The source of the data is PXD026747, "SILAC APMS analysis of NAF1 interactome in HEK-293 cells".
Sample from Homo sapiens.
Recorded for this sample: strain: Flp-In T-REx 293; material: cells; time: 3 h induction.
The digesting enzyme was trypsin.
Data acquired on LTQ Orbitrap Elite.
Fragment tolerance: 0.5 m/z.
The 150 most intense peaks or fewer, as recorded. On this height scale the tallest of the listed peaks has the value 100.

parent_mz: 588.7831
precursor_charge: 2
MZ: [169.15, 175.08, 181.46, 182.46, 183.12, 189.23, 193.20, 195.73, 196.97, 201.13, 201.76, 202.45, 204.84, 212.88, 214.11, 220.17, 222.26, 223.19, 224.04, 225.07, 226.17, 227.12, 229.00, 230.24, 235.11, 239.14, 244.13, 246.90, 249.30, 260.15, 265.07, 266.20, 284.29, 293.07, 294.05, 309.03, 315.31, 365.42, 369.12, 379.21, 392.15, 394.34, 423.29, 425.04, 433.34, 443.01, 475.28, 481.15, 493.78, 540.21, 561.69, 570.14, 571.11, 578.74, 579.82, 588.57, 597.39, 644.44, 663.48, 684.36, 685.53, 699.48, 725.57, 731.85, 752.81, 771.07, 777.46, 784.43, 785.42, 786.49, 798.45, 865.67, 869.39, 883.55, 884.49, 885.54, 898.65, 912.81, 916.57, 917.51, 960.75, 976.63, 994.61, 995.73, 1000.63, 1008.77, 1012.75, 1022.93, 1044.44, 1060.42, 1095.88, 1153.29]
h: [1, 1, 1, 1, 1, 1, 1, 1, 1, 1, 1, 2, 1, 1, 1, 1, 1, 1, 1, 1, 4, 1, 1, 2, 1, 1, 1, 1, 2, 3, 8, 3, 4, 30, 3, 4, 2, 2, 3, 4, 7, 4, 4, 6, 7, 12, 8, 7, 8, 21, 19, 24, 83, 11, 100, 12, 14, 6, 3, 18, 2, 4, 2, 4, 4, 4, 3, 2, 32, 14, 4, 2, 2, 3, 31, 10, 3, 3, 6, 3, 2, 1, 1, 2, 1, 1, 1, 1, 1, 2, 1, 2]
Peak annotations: a2 265.07, b2 293.07, y3 369.12, b3 392.15, y10^2 443.01, b4-H2O 475.28, y6 540.21, prec-H2O^2 579.82, y7 597.39, y8 684.36, y8 isotope 685.53, y9 785.42, y9 isotope 786.49, y10 884.49, y10 isotope 885.54
Ranking:
#1 YEVTSGGGGTSR[Label:13C(6)]: 99%
Modified residues: a heavy SILAC label on R12
Formula: C41[13C]6H75N15O20
Calculated monoisotopic mass: 1175.5514 Da
Precursor error: +0.2 ppm
Explained intensity: 50%
Bond coverage: 6 of 11
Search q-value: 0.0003
Protein match: Desmoplakin (DSP, P15924)
Protein positions: 28-39
Neutral mass: 1175.552 Da